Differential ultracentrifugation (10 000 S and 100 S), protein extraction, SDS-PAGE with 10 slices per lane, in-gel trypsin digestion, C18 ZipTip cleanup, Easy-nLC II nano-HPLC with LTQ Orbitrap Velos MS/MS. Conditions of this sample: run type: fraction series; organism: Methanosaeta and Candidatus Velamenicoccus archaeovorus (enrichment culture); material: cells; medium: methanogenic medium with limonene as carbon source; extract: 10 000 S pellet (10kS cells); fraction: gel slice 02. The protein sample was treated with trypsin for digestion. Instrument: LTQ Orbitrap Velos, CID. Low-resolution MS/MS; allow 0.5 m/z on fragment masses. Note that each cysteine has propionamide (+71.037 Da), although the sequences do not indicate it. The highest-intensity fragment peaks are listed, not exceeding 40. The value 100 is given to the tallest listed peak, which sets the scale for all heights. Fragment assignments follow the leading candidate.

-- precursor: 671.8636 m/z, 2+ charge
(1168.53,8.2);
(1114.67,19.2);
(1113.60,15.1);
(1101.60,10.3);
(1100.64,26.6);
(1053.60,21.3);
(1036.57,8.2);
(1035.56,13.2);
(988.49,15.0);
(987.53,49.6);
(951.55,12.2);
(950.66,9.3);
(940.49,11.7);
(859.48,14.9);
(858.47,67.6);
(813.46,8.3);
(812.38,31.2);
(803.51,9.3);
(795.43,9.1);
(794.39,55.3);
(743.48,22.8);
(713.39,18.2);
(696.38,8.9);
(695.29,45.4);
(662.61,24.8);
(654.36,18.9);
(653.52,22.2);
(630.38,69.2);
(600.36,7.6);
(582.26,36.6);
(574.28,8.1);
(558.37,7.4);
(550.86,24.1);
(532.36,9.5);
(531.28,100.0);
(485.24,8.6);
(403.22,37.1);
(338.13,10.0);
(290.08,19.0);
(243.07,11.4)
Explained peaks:
b2 243.07
y2 290.08
b3-H2O 338.13
y3 403.22
b4 485.24
y4 531.28
y4 13C 532.36
y9++ 550.86
b5-H2O 582.26
b5 600.36
y5 630.38
b6-H2O 695.29
b6-H2O 13C 696.38
b6 713.39
y6 743.48
b7-H2O 794.39
b7-H2O 13C 795.43
b7 812.38
b7 13C 813.46
y7 858.47
y7 13C 859.48
b8 940.49
y8 987.53
y8 13C 988.49
b9-H2O 1035.56
b9 1053.60
y9 1100.64
y9 13C 1101.60
b10 1168.53
Proposed peptides:
1) ELLEDLVQLDR (confidence 0.99)
Chemical formula: C58H99N15O21; Theoretical neutral mass: 1341.7140 Da